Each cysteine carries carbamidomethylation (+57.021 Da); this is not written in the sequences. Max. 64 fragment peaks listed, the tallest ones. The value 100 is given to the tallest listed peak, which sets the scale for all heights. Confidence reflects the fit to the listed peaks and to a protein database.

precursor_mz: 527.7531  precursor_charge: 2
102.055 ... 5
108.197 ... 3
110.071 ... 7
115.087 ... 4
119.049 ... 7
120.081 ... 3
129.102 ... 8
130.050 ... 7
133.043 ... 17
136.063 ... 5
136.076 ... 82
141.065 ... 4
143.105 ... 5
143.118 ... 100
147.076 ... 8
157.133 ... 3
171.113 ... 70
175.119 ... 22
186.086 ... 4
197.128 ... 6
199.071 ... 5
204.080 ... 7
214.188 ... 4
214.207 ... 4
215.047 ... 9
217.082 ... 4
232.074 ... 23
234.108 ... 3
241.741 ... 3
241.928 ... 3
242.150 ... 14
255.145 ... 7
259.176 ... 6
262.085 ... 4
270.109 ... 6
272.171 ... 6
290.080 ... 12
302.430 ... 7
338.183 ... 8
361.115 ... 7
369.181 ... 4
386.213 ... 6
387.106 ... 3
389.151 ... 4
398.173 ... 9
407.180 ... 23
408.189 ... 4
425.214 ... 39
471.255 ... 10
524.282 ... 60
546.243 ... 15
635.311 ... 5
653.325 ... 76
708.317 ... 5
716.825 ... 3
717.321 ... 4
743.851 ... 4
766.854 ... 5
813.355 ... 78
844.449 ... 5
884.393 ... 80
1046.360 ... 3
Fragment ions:
* 175.119 = y1 +R
* 338.183 = y2 +Y
* 425.214 = y3 +S
* 524.282 = y4 +V
* 653.325 = y5 +E
* 813.355 = y6 +C
* 407.180 = y6^2+
* 884.393 = y7 +A
* 171.113 = b2 +GL
* 242.150 = b3 +A
* 717.321 = b7
* 408.189 = y3-NH3
* 635.311 = y5-H2O
* 398.173 = y6-H2O^2+
* 143.118 = a2
* 204.080 = int. AC-CO
* 232.074 = int. AC
* 262.085 = int. CE-CO
* 290.080 = int. CE
* 361.115 = int. ACE
* 389.151 = int. CEV
* 102.055 = imm E
* 133.043 = imm C(cam)
* 136.076 = imm Y
Rank 1: GLACEVSYR, 99%
Molecular formula: C44H71N13O15S
Precursor mass error: +0.3 ppm
Protein's organism: Homo sapiens
Precursor neutral mass: 1053.492 Da
Peptide ends: one end was not made by the enzyme
Order not shown by the fragments: G1-L2

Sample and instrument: Organism(s): Homo sapiens. Sample conditions: material: synovial fluid; clinical group: knee osteoarthritis. Digestion: trypsin. For these measurements the instrument was Q Exactive HF-X and fragmentation was done by HCD.